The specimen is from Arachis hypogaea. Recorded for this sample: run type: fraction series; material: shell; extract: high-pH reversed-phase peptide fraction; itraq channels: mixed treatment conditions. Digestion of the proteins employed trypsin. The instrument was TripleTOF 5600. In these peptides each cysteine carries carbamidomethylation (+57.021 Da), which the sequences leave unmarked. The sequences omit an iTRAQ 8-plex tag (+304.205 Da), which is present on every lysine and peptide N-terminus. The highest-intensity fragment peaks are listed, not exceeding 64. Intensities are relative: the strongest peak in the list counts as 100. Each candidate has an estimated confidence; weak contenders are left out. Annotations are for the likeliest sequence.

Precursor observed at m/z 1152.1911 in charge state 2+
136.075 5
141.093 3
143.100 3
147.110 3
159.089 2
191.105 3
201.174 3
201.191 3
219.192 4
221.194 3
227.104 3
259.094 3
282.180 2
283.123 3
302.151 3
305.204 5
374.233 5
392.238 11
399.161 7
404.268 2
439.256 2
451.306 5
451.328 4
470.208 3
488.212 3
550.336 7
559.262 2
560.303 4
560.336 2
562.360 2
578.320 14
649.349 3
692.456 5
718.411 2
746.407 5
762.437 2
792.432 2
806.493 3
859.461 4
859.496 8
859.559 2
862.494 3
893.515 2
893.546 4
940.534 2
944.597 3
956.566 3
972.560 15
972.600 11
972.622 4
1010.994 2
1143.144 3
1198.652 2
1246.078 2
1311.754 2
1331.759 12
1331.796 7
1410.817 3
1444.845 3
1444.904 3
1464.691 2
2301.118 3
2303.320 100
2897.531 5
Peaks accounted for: y1+ +K (451.306), y3+ +LQ (692.456), y4+ +N (806.493), y5+ +S (893.546), y9+ (1331.796), y10+ +L (1444.845), y14++ (956.566), b1+ +S (392.238), b2+ +W (578.320), b4+ +PA (746.407), b5+ +L (859.496), b6+ +L (972.600), b8+ +PE (1198.652), b9+ +L (1311.754), b10+ +V (1410.817), y2-NH3+ (562.360), b2-H2O+ (560.303), a2+ (550.336), a4+ (718.411), int. PAL (282.180), int. PELV (439.256), immonium W (159.089)
Candidate: SWPALLPELVSNLQK (confidence 0.99)
Mods: only the fixed ones
Theoretical neutral mass: 2302.3510 Da
Precursor error: +7.2 ppm
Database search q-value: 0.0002
Observed mass: 2302.368 Da